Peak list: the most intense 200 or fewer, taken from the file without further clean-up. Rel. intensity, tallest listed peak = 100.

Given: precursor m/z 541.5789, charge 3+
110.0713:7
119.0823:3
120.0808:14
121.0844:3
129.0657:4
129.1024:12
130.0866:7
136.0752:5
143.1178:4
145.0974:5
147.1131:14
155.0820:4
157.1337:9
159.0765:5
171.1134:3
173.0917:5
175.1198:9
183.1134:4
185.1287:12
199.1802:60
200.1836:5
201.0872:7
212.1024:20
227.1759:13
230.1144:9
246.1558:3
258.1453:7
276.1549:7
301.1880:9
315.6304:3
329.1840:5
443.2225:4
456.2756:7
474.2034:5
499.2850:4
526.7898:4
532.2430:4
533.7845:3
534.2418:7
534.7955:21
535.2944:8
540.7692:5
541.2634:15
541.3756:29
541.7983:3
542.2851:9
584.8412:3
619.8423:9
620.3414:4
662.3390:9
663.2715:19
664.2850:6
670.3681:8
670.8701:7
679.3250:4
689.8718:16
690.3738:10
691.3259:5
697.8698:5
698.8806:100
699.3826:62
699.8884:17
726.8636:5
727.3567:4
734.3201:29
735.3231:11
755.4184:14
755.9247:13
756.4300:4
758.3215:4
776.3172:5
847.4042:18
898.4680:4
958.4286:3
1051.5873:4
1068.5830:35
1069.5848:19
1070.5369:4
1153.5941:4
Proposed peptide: IAEC[+57.0215]SSQLAEEEEK
Probability: 99%
Modifications: carbamidomethylation on C4
Monoisotopic mass: 1621.7141 Da
Precursor error: +0.5 ppm
Backbone bonds with an ion: 7 of 13
Observed mass: 1621.715 Da
Assigned peaks:
y1-H2O: 129.1024
y1-NH3: 130.0866
y1: 147.1131
a2: 157.1337
b2: 185.1287
y2-H2O: 258.1453
y2: 276.1549
internal-SQL: 329.1840
b4: 474.2034
y4: 534.2418
y6: 734.3201
y6 iso1: 735.3231
b7-H2O: 758.3215
b7: 776.3172
y7: 847.4042
y8-NH3: 958.4286

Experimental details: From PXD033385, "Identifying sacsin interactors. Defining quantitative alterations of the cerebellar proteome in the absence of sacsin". The study's record names Homo sapiens and Mus musculus. Experimental condition: strain: C57BL/6; material: cerebellum; genotype: wild type; extract: whole tissue lysate (8 M urea); method: Orbitrap Exploris 480. Digestion enzyme: trypsin. Fragmentation was done with HCD.